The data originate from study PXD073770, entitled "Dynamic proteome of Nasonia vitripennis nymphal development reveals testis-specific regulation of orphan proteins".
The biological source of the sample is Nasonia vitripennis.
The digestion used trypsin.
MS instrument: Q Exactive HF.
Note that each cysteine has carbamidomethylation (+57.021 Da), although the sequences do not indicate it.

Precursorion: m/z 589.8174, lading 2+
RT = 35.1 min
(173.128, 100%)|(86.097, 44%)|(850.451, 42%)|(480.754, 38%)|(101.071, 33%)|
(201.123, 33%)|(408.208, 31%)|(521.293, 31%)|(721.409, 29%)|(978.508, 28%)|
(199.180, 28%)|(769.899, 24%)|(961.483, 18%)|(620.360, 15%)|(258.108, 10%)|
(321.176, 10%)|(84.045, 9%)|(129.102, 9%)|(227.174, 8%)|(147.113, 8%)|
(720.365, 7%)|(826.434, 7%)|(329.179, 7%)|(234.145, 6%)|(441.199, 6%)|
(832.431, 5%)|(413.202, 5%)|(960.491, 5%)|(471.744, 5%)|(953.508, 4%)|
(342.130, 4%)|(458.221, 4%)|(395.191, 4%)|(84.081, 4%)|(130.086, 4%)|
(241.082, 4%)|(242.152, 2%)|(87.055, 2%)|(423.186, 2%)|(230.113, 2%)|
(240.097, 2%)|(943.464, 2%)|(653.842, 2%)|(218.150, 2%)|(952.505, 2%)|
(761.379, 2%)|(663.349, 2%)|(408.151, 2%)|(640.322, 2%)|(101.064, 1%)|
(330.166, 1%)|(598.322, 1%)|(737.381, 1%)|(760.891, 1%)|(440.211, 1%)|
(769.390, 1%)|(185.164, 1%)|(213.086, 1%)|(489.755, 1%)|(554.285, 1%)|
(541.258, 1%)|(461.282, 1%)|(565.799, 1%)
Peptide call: SLQETVISSSK
Chance of being right: 99%
Mass error: +1.0 ppm
From protein: Peptidase S1 domain-containing protein (100114610, A0A7M7IQW6)
Taxon: Nasonia vitripennis
Precursor neutral mass: 1177.620 Da
Order not shown by the fragments: S1-L2
Peak annotations: 84.045 -> immonium E-H2O, 84.081 -> immonium K-NH3, 86.097 -> immonium L/I, 101.071 -> immonium Q, 129.102 -> y1-H2O, 130.086 -> y1-NH3, 147.113 -> y1, 173.128 -> a2, 201.123 -> b2, 230.113 -> internal-QE-CO, 234.145 -> y2, 240.097 -> internal-QE-H2O, 242.152 -> internal-LQ, 258.108 -> internal-QE, 321.176 -> y3, 329.179 -> b3, 330.166 -> internal-ETV, 408.208 -> y4, 440.211 -> b4-H2O, 441.199 -> b4-NH3, 458.221 -> b4, 480.754 -> y9-H2O++, 489.755 -> y9++, 521.293 -> y5, 541.258 -> b5-H2O, 620.360 -> y6, 721.409 -> y7, 850.451 -> y8, 960.491 -> y9-H2O, 961.483 -> y9-NH3, 978.508 -> y9